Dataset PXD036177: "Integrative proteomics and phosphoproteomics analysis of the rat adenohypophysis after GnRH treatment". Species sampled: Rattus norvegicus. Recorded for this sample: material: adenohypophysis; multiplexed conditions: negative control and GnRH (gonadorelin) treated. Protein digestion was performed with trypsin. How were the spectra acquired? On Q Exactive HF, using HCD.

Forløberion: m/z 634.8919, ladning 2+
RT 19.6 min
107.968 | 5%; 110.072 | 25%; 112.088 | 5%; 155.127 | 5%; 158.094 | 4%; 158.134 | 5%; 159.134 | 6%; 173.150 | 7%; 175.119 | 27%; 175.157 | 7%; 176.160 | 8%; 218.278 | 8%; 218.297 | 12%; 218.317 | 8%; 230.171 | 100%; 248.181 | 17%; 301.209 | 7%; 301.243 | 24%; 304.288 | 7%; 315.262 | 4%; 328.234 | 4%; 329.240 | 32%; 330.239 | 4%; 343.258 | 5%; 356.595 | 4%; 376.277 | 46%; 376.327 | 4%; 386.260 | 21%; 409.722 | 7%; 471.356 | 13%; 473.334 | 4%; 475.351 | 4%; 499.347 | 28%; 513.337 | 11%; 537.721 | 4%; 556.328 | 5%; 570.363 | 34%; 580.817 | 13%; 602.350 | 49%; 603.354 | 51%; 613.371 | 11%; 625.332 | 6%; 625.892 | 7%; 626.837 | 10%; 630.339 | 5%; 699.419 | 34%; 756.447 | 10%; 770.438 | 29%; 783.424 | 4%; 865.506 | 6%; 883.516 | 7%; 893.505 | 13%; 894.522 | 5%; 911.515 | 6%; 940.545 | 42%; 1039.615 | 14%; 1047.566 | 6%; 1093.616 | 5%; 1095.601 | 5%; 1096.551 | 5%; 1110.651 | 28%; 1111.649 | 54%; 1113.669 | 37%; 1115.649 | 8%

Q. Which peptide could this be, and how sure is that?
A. {"[TMT6plex]-VGIAEGHK[TMT6plex]": "99%"}

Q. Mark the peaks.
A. whole tag (230.171), y1 (376.277), y7 (940.545), y3 (570.363), b5 (699.419), b1 (329.240), y5 (770.438), b3 (499.347), imm(H) (110.072), a1 (301.243), b2 (386.260), a3 (471.356), b7 (893.505), y2 (513.337), b6 (756.447), prec-H2O++ (625.892), y6 (883.516), y6-H2O (865.506)